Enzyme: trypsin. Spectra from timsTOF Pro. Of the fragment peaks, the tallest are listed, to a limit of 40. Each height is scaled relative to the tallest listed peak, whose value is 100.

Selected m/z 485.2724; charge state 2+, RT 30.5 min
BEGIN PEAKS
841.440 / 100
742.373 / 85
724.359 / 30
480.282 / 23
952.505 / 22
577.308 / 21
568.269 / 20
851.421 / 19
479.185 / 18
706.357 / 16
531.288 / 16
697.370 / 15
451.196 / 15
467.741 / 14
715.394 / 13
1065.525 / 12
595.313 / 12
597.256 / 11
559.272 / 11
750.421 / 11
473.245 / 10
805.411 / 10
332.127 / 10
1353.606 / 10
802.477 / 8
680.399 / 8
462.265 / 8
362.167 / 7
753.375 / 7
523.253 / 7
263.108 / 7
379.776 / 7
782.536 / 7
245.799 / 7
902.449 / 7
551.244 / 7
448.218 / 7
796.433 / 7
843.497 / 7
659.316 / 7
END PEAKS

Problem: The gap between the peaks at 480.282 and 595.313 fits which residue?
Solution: The spacing comes out at 115.031. That corresponds to aspartate (D), residue mass 115.027.

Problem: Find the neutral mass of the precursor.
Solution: The expression (m/z − 1.00728) × 2 evaluates to 968.530 Da.

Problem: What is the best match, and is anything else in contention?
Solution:
#1 KVFDSFVK, probability 0.99

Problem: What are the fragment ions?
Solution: 841.440 y7 | 742.373 y6 | 724.359 b6 | 480.282 y4 | 577.308 b5 | 706.357 b6-H2O | 595.313 y5 | 473.245 b4-NH3 | 805.411 b7-H2O | 462.265 y4-H2O

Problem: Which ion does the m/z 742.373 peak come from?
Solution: m/z 742.373 is labelled y6, which refers to the last 6 residues (FDSFVK), charge 1+.

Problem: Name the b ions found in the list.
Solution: b5 and b6.